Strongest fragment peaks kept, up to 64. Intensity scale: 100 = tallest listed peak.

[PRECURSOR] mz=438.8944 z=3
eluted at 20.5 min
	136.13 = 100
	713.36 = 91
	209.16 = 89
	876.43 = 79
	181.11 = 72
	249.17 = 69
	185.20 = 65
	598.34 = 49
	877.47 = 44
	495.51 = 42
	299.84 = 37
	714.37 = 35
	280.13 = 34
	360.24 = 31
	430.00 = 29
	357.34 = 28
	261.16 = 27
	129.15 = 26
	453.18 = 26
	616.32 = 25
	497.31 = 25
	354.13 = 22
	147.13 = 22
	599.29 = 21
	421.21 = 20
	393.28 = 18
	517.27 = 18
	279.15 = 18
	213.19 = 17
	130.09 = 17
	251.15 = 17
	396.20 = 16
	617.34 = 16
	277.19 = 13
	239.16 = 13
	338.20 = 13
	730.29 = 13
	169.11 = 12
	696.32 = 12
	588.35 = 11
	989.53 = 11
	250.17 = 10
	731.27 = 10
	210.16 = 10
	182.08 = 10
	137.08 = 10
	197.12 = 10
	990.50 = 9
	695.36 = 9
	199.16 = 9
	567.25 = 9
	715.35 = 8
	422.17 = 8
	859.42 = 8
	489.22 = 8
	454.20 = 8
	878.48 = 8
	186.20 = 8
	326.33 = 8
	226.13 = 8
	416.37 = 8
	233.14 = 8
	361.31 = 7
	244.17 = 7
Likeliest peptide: EPVLYDTHVNK (99%)
PTMs: none
Chemical formula: C59H91N15O19
Explained intensity: 65%
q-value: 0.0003
Protein match: Titin (TTN, Q8WZ42)
Location: 17089-17099
Peak labels: 129.15 (y1-H2O); 136.13 (imm(Y)); 147.13 (y1); 181.11 (y3^2); 199.16 (a2); 209.16 (b2-H2O); 244.17 (y2-NH3); 249.17 (y4^2); 261.16 (y2); 299.84 (y5^2); 326.33 (b3); 357.34 (y6^2); 360.24 (y3); 361.31 (y3 isotope); 396.20 (y10^3); 421.21 (b4-H2O); 495.51 (y8^2); 497.31 (y4); 598.34 (y5); 599.29 (y5 isotope); 695.36 (y6-H2O); 696.32 (y6-NH3); 713.36 (y6); 714.37 (y6 isotope); 859.42 (y7-NH3); 876.43 (y7); 877.47 (y7 isotope); 989.53 (y8)

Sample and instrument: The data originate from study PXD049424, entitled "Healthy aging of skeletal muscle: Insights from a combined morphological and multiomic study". The sample was sourced from Homo sapiens. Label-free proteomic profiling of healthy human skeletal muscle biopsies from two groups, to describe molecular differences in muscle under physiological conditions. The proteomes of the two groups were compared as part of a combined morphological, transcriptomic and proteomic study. Recorded for this sample: material: skeletal muscle biopsy; clinical group: healthy (no neuromuscular disorder); extract: whole tissue protein lysate, tryptic digest. The digesting enzyme was trypsin. Mass spectrometer: Orbitrap Fusion Lumos. Fragmentation method: HCD. Expect fragment mass errors of up to 0.5 m/z.